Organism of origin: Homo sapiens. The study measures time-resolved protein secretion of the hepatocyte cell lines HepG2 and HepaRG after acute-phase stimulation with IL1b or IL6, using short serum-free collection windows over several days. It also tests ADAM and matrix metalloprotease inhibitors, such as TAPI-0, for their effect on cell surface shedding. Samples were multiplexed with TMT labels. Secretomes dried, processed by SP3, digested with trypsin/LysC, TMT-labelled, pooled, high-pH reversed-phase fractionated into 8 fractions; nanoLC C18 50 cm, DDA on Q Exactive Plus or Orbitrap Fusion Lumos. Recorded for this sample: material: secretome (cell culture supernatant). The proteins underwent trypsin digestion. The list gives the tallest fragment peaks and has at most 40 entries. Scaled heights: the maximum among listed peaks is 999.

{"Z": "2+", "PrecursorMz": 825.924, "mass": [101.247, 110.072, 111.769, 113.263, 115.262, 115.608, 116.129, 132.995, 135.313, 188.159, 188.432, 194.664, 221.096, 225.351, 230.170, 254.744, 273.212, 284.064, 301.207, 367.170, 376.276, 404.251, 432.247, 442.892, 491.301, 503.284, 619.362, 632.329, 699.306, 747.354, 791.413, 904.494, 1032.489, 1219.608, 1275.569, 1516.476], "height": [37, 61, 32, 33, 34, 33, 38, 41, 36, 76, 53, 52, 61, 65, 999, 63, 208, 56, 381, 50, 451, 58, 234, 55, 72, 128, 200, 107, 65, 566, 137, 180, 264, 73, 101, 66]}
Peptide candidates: {"(+229.16)-AMAEDLGDQDK(+229.16)": "very high"}
PTMs: a TMT 6/10/11-plex tag on the N-terminus and a TMT 6/10/11-plex tag on K11 | Molecular formula: C63[13C]8H117N15[15N]2O25S | Share of listed intensity explained: 80% | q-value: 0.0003
Fragment annotation: [(230.170, "whole tag"), (273.212, "a(1)"), (301.207, "b(1)"), (376.276, "y(1)"), (404.251, "a(2)"), (432.247, "b(2)"), (491.301, "y(2)"), (503.284, "b(3)"), (619.362, "y(3)"), (632.329, "b(4)"), (747.354, "b(5)"), (791.413, "y(5)"), (904.494, "y(6)"), (1032.489, "b(8)"), (1219.608, "y(9)"), (1275.569, "b(10)")]